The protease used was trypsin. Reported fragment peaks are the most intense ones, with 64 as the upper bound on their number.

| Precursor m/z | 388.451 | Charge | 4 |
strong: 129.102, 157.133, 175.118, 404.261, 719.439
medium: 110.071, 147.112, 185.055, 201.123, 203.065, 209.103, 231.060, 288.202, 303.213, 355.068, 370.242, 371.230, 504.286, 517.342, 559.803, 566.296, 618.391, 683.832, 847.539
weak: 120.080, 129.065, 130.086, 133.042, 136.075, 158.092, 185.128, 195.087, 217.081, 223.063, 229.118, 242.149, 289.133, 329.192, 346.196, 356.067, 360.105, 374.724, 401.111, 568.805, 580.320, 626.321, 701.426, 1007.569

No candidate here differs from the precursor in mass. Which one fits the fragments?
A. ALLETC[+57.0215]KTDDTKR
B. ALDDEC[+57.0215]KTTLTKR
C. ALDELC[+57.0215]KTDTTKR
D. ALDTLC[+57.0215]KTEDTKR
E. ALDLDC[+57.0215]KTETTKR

B, which is ALDDEC[+57.0215]KTTLTKR. Matched ions (b and y): 5 for A, 13 for B, 6 for C, 6 for D and 6 for E.

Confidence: 99%
Matched peaks: 133.042 (imm C(cam)) | 157.133 (a2+) | 158.092 (y1-NH3+) | 175.118 (y1+) | 185.128 (b2+) | 201.123 (internal-LD-CO) | 203.065 (internal-DD-CO) | 229.118 (internal-LD) | 231.060 (internal-DD) | 289.133 (internal-C[+57.0215]K) | 303.213 (y2+) | 360.105 (internal-DDE) | 404.261 (y3+) | 504.286 (y8++) | 517.342 (y4+) | 559.803 (y9-H2O++) | 568.805 (y9++) | 618.391 (y5+) | 626.321 (y10++) | 683.832 (y11++) | 701.426 (y6-H2O+) | 719.439 (y6+) | 847.539 (y7+) | 1007.569 (y8+)